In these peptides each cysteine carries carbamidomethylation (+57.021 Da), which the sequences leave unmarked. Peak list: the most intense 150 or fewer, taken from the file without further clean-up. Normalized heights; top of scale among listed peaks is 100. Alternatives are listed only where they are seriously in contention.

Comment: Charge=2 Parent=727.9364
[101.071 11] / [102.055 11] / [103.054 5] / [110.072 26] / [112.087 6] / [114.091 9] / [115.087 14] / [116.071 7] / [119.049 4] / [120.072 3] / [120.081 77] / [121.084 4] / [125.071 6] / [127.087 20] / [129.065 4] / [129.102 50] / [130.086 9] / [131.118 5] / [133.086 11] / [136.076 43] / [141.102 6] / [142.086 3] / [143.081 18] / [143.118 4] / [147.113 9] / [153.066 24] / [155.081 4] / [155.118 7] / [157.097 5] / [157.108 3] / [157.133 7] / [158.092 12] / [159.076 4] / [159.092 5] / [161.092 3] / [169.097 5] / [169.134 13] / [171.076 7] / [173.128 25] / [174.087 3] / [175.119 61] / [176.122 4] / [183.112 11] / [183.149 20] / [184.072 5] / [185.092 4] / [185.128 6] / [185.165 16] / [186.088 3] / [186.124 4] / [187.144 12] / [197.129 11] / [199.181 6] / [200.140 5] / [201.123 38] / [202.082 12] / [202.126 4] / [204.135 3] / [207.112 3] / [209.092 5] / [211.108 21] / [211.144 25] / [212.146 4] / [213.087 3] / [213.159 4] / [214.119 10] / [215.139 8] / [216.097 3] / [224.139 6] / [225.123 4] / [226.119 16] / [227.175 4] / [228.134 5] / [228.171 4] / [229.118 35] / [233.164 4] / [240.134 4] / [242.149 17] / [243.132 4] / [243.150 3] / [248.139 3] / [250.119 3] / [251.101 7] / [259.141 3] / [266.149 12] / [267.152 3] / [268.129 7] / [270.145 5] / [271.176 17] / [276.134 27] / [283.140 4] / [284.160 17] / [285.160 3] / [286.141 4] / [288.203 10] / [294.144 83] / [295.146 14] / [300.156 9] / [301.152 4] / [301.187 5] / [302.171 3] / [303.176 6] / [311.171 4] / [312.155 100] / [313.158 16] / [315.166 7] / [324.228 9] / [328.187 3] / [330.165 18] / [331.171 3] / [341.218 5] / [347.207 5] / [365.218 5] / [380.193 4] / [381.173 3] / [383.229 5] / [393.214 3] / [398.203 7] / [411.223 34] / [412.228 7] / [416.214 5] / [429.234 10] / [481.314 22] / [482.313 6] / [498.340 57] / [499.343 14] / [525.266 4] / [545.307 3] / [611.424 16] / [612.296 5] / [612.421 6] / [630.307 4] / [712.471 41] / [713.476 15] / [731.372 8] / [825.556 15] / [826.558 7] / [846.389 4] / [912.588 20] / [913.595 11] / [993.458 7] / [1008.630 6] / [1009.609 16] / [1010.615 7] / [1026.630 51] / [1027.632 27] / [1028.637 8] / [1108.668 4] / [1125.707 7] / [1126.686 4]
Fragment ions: y(1) at 175.119 | y(2) at 288.203 | y(4) at 498.340 | y(5) at 611.424 | y(6) at 712.471 | y(7) at 825.556 | y(8) at 912.588 | y(9) at 1026.630 | y(10) at 1125.707 | b(1) at 142.086 | b(2) at 229.118 | b(3) at 330.165 | b(4) at 429.234 | b(6) at 630.307 | y(1)-H2O at 157.108 | y(1)-NH3 at 158.092 | y(2)-NH3 at 271.176 | y(4)-NH3 at 481.314 | y(9)-NH3 at 1009.609 | y(10)-NH3 at 1108.668 | b(2)-H2O at 211.108 | b(3)-H2O at 312.155 | b(4)-H2O at 411.223 | b(5)-H2O at 525.266 | b(6)-H2O at 612.296 | a(1) at 114.091 | a(2) at 201.123 | a(3) at 302.171 | internal-NS-CO at 174.087 | internal-LP-CO at 183.149 | internal-NS-H2O at 184.072 | internal-VN-CO at 186.124 | internal-LT-CO at 187.144 | internal-LT-H2O at 197.129 | internal-IL-CO at 199.181 | internal-NS at 202.082 | internal-LP at 211.144 | internal-VN at 214.119 | internal-LT at 215.139 | internal-IL at 227.175 | internal-VNS-H2O at 283.140 | internal-VNS at 301.152 | internal-TVN at 315.166 | internal-LPI at 324.228 | internal-NSLT at 416.214 | imm(R-NH3) at 112.087 | y(1) isotope at 176.122 | a(2) isotope at 202.126 | internal-LP isotope at 212.146 | b(3)-H2O isotope at 313.158 | b(3) isotope at 331.171 | b(4)-H2O isotope at 412.228 | y(4)-NH3 isotope at 482.313 | y(4) isotope at 499.343 | y(6) isotope at 713.476 | y(7) isotope at 826.558 | y(8) isotope at 913.595 | y(9)-NH3 isotope at 1010.615 | y(9) isotope at 1027.632 | y(9) 2nd isotope at 1028.637
Best match: [Formyl]-ISTVNSLTLPILR
Conf.: 85%
Lower-ranked matches: other - 15%
Formula: C65H115N17O20 | Share of listed intensity explained: 51% | Bonds covered: 11 of 12 | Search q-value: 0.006 | Precursor neutral mass: 1453.858 Da

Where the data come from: Peptides were produced with trypsin as the protease. Fragmentation by HCD.